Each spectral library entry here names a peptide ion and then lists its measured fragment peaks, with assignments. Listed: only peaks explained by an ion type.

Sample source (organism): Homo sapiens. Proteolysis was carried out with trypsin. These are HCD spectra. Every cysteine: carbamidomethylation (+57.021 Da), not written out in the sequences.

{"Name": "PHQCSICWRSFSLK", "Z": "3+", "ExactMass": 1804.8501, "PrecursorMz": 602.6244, "m_z": [129.102, 130.087, 147.113, 207.124, 235.119, 260.196, 266.125, 289.096, 347.231, 363.178, 542.271, 570.273, 596.622, 596.953, 610.238, 642.331, 720.408, 722.346, 722.849, 730.308, 737.428, 764.834, 773.841, 777.371, 777.867, 786.377, 821.875, 830.381, 854.906, 906.490, 923.519, 1083.543, 1196.621, 1283.662, 1295.522, 1296.523, 1312.558, 1443.681, 1444.672], "abundance": [227, 235, 268, 142, 999, 86, 95, 46, 73, 69, 62, 559, 51, 82, 52, 60, 37, 197, 197, 78, 38, 117, 190, 155, 402, 355, 40, 69, 153, 45, 73, 170, 53, 123, 46, 48, 67, 43, 55], "ann": ["y1-H2O", "y1-NH3", "y1", "a2", "b2", "y2", "internal HQ", "internal QC", "y3", "b3", "y8^2", "y13^3", "p-H2O^3", "p-NH3^3", "b5", "y10^2", "y6-NH3", "y11^2", "y11^2 iso1", "b11^2", "y6", "b12-H2O^2", "b12^2", "y12-H2O^2", "y12-NH3^2", "y12^2", "b13-NH3^2", "b13^2", "y13^2", "y7-NH3", "y7", "y8", "y9", "y10", "b10-NH3", "b10-NH3 iso1", "b10", "y11", "y11 iso1"]}
Posterior probability: 0.99

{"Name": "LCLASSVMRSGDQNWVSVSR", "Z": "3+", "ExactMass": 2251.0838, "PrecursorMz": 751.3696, "m_z": [159.092, 175.119, 245.125, 246.127, 262.151, 274.122, 345.159, 387.207, 431.225, 448.251, 458.242, 547.320, 695.846, 761.362, 810.898, 847.443, 854.416, 888.926, 889.416, 897.933, 924.445, 924.936, 933.450, 958.473, 975.501, 980.980, 981.483, 989.993, 1070.009, 1234.587, 1504.691], "abundance": [34, 42, 15, 241, 27, 628, 103, 175, 25, 115, 42, 147, 34, 91, 81, 53, 199, 26, 52, 580, 51, 103, 869, 50, 266, 56, 85, 999, 163, 69, 38], "ann": ["immonium W", "y1", "y2-NH3", "a2", "y2", "b2", "internal CLA", "b3", "y4-NH3", "y4", "b4", "y5", "y12^2", "y13^2", "y14^2", "y7", "y15^2", "y16-H2O^2", "y16-NH3^2", "y16^2", "y17-H2O^2", "y17-NH3^2", "y17^2", "y8-NH3", "y8", "y18-H2O^2", "y18-NH3^2", "y18^2", "y19^2", "y11", "y13-NH3"]}
Posterior probability: 0.99

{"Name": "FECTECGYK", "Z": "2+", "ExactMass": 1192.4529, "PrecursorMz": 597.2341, "m_z": [84.045, 84.081, 102.055, 120.081, 129.103, 130.087, 133.044, 136.076, 147.113, 249.123, 277.118, 527.225, 656.269, 757.317, 917.353, 1046.384], "abundance": [58, 343, 60, 999, 488, 229, 106, 310, 356, 613, 272, 169, 169, 260, 538, 91], "ann": ["immonium E-H2O", "immonium K-NH3", "immonium E", "immonium F", "y1-H2O", "y1-NH3", "immonium C(cam)", "immonium Y", "y1", "a2", "b2", "y4", "y5", "y6", "y7", "y8"]}
Posterior probability: 0.99